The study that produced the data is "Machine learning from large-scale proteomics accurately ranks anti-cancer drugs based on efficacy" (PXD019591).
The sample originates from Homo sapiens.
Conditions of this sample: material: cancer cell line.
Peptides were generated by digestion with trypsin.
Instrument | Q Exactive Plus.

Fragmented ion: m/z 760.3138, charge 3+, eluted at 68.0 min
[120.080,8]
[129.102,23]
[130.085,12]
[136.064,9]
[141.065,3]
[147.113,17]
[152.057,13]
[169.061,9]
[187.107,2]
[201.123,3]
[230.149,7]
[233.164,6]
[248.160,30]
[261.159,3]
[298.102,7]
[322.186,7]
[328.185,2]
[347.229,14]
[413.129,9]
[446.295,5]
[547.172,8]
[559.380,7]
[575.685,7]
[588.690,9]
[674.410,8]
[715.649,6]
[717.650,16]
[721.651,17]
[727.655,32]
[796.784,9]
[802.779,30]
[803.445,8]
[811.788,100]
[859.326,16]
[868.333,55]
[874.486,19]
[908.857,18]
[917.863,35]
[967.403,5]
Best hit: S[Phospho]GEDEQQEQT[Phospho]IAEDLVVTK (0.90)
Molecular formula: C87H145N23O44P2
Theoretical neutral mass: 2277.9291 Da
Precursor mass error: -4.2 ppm
Protein match: Proliferation-associated protein 2G4 (PA2G4, Q9UQ80)
Order taken from the database: S1-I11
Peak labels: 129.10 -> y1-H2O | 130.09 -> y1-NH3 | 147.11 -> y1 | 230.15 -> y2-H2O | 248.16 -> y2 | 328.19 -> internal DLV | 347.23 -> y3 | 446.30 -> y4 | 559.38 -> y5 | 674.41 -> y6 | 727.66 -> precursor-H3PO4 3+ | 803.45 -> y7 | 874.49 -> y8